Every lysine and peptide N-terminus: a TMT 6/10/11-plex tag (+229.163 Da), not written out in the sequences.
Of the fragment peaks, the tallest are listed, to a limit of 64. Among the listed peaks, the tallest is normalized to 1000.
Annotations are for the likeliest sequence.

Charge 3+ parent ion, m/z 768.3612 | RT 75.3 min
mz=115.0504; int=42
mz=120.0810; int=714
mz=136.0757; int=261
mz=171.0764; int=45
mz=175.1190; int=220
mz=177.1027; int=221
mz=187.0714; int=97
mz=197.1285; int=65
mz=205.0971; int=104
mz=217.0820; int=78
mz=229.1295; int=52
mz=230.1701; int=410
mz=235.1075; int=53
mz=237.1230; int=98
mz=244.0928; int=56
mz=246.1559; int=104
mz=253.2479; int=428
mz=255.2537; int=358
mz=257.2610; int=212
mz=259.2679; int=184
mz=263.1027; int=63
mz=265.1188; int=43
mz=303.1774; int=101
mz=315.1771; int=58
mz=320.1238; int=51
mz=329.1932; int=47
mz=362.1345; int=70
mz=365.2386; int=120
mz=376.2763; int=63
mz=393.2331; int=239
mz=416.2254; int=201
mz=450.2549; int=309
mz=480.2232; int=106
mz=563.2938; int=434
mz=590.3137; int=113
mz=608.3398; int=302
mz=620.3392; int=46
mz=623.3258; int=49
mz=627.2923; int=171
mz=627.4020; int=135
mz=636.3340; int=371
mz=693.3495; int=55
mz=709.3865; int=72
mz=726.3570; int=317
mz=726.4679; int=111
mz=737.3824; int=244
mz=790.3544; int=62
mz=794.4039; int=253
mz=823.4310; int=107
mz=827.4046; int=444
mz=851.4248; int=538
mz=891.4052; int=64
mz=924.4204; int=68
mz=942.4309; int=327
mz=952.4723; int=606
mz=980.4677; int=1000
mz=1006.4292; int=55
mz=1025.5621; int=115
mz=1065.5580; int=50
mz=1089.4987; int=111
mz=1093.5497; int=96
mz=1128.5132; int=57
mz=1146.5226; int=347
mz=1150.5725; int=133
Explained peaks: int(GG) at 115.0504, immonium F at 120.0810, immonium Y at 136.0757, y(1) at 175.1190, int(GF-CO) at 177.1027, int(GE) at 187.0714, int(GF) at 205.0971, int(DT) at 217.0820, y(2)-NH3 at 229.1295, whole tag at 230.1701, int(FS) at 235.1075, int(TY-CO) at 237.1230, int(GGE) at 244.0928, y(2) at 246.1559, int(FD) at 263.1027, int(TY) at 265.1188, int(GFD) at 320.1238, y(3)-CH4SO at 329.1932, a(1) at 365.2386, b(1) at 393.2331, y(4)-CH4SO at 416.2254, b(2) at 450.2549, y(4) at 480.2232, y(5)-CH4SO at 563.2938, a(3) at 608.3398, y(5) at 627.2923, b(3) at 636.3340, a(4) at 709.3865, y(6)-CH4SO at 726.3570, b(4) at 737.3824, y(6) at 790.3544, b(5) at 794.4039, a(6) at 823.4310, y(7)-CH4SO at 827.4046, b(6) at 851.4248, y(7) at 891.4052, y(8)-CH4SO at 942.4309, a(7) at 952.4723, b(7) at 980.4677, y(8) at 1006.4292, a(8) at 1065.5580, y(9)-CH4SO at 1089.4987, b(8) at 1093.5497, y(10)-CH4SO at 1146.5226, b(9) at 1150.5725
Top candidate: YGWTGGEIGFDTYFSM(+15.99)AR
Confidence in the match: 99%
Calculated mass: 2302.0568 Da; Bond coverage: 16 of 17; Residues the ladder does not order: S15-M16

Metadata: Taxonomy: Lathyrus oleraceus subsp. oleraceus. Sample conditions: material: seed protein isolate. Proteins were subjected to digestion with trypsin. MS instrument: Q Exactive.